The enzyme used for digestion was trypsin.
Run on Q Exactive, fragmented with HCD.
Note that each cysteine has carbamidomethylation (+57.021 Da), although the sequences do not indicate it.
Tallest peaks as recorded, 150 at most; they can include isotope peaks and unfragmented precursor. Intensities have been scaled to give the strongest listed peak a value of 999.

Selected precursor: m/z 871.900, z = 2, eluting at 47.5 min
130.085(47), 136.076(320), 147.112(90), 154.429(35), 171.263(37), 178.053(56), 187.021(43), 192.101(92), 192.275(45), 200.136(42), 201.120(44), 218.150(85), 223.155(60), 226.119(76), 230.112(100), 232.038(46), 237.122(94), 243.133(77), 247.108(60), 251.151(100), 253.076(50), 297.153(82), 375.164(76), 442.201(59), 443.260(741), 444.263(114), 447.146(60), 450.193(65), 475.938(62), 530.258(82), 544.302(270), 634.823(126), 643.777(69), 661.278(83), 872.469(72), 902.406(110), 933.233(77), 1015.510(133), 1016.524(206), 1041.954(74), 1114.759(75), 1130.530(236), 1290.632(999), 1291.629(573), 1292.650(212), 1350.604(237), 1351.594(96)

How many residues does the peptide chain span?
15 residues long.

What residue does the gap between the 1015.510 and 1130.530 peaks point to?
The interval measures 115.020 and matches aspartate (D), residue mass 115.027.

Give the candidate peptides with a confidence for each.
- YTQGYDLNEDTPQAK, 90%

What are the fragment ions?
147.112 = y1 +K, 218.150 = y2 +A, 443.260 = y4 +PQ, 544.302 = y5 +T, 902.406 = y8 +NED, 1015.510 = y9 +L, 1130.530 = y10 +D, 1350.604 = y12 +GY, 450.193 = b4, 130.085 = y1-NH3, 201.120 = y2-NH3, 247.108 = b2-H2O, 375.164 = b3-H2O, 237.122 = a2, 226.119 = PQ internal, 230.112 = TQ internal, 297.153 = PQA internal, 136.076 = imm Y, 444.263 = y4 M+1

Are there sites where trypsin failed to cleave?
No.

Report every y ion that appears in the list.
y1, y2, y4, y5, y8, y9, y10 and y12.

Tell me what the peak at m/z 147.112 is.
Ion y1 is the peak at m/z 147.112: the last residue (K), charge 1+.

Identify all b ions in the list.
b4.